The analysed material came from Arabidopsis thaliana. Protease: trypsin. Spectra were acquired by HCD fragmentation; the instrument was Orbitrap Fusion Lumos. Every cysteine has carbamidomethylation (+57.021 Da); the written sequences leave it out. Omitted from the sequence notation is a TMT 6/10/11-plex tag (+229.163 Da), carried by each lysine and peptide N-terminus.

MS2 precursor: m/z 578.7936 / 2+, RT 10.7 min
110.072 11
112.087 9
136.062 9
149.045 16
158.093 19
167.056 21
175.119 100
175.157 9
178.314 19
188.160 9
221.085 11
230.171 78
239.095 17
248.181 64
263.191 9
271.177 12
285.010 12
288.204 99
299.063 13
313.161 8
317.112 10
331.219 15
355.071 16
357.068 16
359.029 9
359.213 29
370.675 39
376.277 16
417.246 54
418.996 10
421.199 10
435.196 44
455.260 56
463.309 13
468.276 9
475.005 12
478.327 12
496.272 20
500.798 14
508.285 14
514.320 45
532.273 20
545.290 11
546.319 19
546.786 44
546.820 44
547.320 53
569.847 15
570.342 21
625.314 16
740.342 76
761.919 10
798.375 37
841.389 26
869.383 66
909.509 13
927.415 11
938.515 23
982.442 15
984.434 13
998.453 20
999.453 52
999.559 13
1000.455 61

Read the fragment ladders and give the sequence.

Charge 2+ and m/z 578.7936 put the neutral mass of the precursor at 1155.573 Da.

y-ion series, C-terminus onward, starting at 19.018 (water plus a proton):
y1 175.119: +156.101 = R
y2 288.204: +113.085 = L/I
y3 417.246: +129.042 = E
y4 532.273: +115.027 = D
y6 798.375: +266.102 = possibly E + H (order not shown)
Beyond the last y ion, up to the whole peptide (MH+): 358.20 = E with the terminal +229.16

b ladder (N-terminus first), start = proton (1.007):
b1 359.213: +358.206 = E with the terminal +229.16
b2 496.272: +137.059 = H
b3 625.314: +129.042 = E
b4 740.342: +115.028 = D
b5 869.383: +129.041 = E
The last b ion falls 269.19 short of MH+ minus water, which corresponds to possibly L/I + R (order not shown)

The matched peptide reads EHEDEIR and has a calculated mass of 1155.572 Da. These steps cannot tell L from I.

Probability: 0.99
Peak annotations: 110.072 is imm(H), 112.087 is imm(R-17), 158.093 is y1-17, 175.119 is y1, 230.171 is whole tag, 271.177 is y2-17, 288.204 is y2, 331.219 is a1, 359.213 is b1, 370.675 is b4^2+, 417.246 is y3, 435.196 is b5^2+, 468.276 is a2, 496.272 is b2, 532.273 is y4, 625.314 is b3, 740.342 is b4, 798.375 is y6, 841.389 is a5, 869.383 is b5